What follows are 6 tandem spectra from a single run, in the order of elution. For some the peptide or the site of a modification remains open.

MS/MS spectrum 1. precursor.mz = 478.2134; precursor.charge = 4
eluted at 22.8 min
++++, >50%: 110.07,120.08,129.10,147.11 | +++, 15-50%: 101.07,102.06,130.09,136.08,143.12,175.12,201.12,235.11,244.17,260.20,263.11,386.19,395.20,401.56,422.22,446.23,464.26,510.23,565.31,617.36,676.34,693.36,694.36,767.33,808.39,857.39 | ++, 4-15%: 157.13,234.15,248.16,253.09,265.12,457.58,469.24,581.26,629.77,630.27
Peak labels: 147.11 is y1 +K, 248.16 is y2 +T, 395.20 is y3 +M[Oxidation], 510.23 is y4 +D, 581.26 is y5 +A, 767.33 is y7 +DA, 629.77 is b10 2+, 129.10 is y1-H2O, 130.09 is y1-NH3, 446.23 is y4-CH4SO, 235.11 is b4-H2O 2+, 101.07 is Q immonium, 102.06 is E immonium, 110.07 is H immonium, 136.08 is Y immonium, 630.27 is b10 2+ isotope
Leading candidate: NKEDQYDHLDAADM[Oxidation]TK
Assignment confidence: fairly confident
Elemental formula: C78H120N22O32S
Precursor mass error: +4.5 ppm
Probably mixed in: FDQTGLM[Oxidation]K, charge 2, m/z 478.23; its peaks: 464.26 is y4, 565.31 is y5, 693.36 is y6, 808.39 is y7

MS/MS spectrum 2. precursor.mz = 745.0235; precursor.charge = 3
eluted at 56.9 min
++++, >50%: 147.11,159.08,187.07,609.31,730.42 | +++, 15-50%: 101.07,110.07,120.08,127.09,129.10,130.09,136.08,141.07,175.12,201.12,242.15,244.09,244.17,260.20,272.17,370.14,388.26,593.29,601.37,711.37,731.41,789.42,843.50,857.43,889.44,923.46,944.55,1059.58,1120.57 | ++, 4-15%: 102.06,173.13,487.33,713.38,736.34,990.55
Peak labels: 147.11 is y1 +K, 260.20 is y2 +L, 388.26 is y3 +Q, 487.33 is y4 +V, 244.17 is y4 2+, 601.37 is y5 +N, 730.42 is y6 +E, 843.50 is y7 +L, 944.55 is y8 +T, 1059.58 is y9 +D, 923.46 is y17 2+, 187.07 is b2 +DA, 244.09 is b3 +G, 129.10 is y1-H2O, 130.09 is y1-NH3, 713.38 is y6-NH3, 370.14 is b5-H2O, 159.08 is a2, 242.15 is internal QL, 101.07 is Q immonium, 102.06 is E immonium
Leading candidate: DAGSGPPATEGSM[Oxidation]DTLENVQLK
Assignment confidence: fairly confident
Elemental formula: C91H149N25O38S
Precursor mass error: +12.1 ppm

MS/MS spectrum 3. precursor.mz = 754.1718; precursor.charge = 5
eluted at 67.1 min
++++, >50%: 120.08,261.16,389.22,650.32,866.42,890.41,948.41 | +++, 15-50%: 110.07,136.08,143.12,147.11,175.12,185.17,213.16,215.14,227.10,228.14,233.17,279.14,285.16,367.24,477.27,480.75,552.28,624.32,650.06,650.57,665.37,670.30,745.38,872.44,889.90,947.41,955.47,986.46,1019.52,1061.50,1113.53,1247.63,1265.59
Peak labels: 147.11 is y1 +K, 480.75 is y8 2+, 866.42 is y23 3+, 285.16 is b3 +GIN, 986.46 is b10, 143.12 is a2, 110.07 is H immonium
Leading candidate: GINLSSGDQNLAPEIGM[Oxidation]QEIALHSGEEPHAEEHLK
Assignment confidence: tentative

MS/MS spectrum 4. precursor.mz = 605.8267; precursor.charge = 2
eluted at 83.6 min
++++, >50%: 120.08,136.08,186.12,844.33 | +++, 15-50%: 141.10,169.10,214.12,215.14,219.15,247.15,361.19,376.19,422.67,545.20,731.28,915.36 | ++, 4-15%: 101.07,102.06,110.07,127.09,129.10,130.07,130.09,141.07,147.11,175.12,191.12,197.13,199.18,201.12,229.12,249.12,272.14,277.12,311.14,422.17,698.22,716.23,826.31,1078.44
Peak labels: 147.11 is y1 +K, 129.10 is y1-H2O, 130.09 is y1-NH3, 277.12 is y2-NH3, 102.06 is a1, 215.14 is a2, 120.08 is F immonium
Leading candidate: EIFSVLDLM[Oxidation]K
Assignment confidence: tentative

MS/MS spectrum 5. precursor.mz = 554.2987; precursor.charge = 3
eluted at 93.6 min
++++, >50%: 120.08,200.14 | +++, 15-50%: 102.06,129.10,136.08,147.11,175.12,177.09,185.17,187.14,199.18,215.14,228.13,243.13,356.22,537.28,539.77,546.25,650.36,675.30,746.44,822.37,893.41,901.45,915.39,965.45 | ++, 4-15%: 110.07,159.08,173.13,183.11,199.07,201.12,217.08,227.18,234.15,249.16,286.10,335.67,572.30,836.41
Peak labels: 175.12 is y1 +R, 572.30 is y4 +HM[Oxidation]L, 836.41 is y6 +YT, 965.45 is y7 +E, 539.77 is y8 2+ +I, 228.13 is b2 +NL, 901.45 is y7-CH4SO, 200.14 is a2, 356.22 is internal LLE, 102.06 is E immonium, 110.07 is H immonium, 136.08 is Y immonium
Leading candidate: NLLELIEYTHM[Oxidation]LR
Assignment confidence: confident
Elemental formula: C74H121N19O22S
Precursor mass error: +5.3 ppm

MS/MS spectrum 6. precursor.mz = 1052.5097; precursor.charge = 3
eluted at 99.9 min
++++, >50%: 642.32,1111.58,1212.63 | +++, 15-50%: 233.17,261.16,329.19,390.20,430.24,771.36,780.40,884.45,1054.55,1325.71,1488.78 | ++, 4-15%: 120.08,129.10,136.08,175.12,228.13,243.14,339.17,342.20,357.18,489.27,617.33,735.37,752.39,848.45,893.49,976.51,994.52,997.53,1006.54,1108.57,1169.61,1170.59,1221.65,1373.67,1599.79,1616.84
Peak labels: 175.12 is y1 +R, 1006.54 is y8, 1169.61 is y9 +Y, 1373.67 is y11 +GF, 120.08 is F immonium, 136.08 is Y immonium
Leading candidate: GNKPDFHLAM[Oxidation]PTEQAEGFYNSFLEQLR
Assignment confidence: tentative
Probably mixed in: FLEVQYLTGGLIEPDTPGR, charge 2, m/z 1053.06; its peaks: 261.16 is b2, 329.19 is y3, 390.20 is b3, 430.24 is y4, 489.27 is b4, 642.32 is y6, 771.36 is y7, 780.40 is b6, 884.45 is y8, 997.53 is y9, 1054.55 is y10, 1108.57 is b10, 1111.58 is y11, 1212.63 is y12, 1221.65 is b11, 1325.71 is y13, 1488.78 is y14

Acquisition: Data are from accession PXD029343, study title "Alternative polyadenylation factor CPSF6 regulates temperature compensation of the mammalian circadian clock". Sample species: Homo sapiens. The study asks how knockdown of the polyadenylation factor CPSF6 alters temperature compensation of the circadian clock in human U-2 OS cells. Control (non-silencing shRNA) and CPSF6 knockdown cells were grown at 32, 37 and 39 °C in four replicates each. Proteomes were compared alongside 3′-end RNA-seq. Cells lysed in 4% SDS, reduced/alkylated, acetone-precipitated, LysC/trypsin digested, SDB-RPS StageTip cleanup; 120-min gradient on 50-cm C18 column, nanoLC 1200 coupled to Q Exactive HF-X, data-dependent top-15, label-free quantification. Recorded for this sample: strain: U-2 OS; material: cells. The enzyme used for digestion was trypsin. MS2 fragmentation method: HCD.